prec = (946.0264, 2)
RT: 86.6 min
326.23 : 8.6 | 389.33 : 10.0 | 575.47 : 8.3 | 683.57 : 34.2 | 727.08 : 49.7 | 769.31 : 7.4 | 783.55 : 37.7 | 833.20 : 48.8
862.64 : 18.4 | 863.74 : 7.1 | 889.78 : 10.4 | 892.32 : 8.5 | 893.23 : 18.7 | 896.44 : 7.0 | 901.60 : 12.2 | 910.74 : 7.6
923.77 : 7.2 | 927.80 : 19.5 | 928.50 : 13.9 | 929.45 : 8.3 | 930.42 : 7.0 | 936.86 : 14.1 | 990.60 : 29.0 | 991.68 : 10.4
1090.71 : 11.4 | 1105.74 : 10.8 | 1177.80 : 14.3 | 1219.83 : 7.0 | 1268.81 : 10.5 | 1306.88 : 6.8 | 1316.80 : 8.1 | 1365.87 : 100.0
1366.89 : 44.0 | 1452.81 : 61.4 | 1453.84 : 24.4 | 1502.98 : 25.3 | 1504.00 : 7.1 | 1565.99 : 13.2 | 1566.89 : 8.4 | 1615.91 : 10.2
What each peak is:
- y12, 1365.87
- y13, 1452.81
- y13²⁺, 727.08
- y15²⁺, 833.20
- y12 iso1, 1366.89
- y14²⁺, 783.55
- y12²⁺, 683.57
- y9, 990.60
- b14, 1502.98
- y13 iso1, 1453.84
- y8, 862.64
- y14, 1565.99
- b8, 901.60
- y10, 1105.74
- y11, 1268.81
- y16²⁺, 889.78
- y9 iso1, 991.68
- b15, 1615.91
- y3, 389.33
- b3, 326.23
- y14 iso1, 1566.89
- y5, 575.47
- b12, 1316.80
- b14 iso1, 1504.00
- y8 iso1, 863.74
Sequences that fit:
- LLVISPYDKTSVADIEK, 0.99
Elemental formula: C86H143N19O28
Matched intensity: 79%
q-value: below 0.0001
Taxon: Staphylococcus aureus
Measured neutral mass: 1890.038 Da
Order not fixed by the main ion series: T10-V12, A13-D14, E16-K17

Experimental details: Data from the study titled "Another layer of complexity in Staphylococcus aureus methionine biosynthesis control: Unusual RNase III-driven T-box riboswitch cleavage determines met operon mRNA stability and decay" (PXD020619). Species of origin: Staphylococcus aureus subsp. aureus str. Newman. Sample details: strain: Newman; material: cells; medium: chemically defined medium without methionine; treatment: methionine addition after methionine deprivation; dose: 10 mM methionine; time: 60 min after methionine addition; method: Orbitrap Elite, label-free. Proteolytic enzyme: trypsin. How were the ions fragmented? By CID. Expect fragment mass errors of up to 0.5 m/z.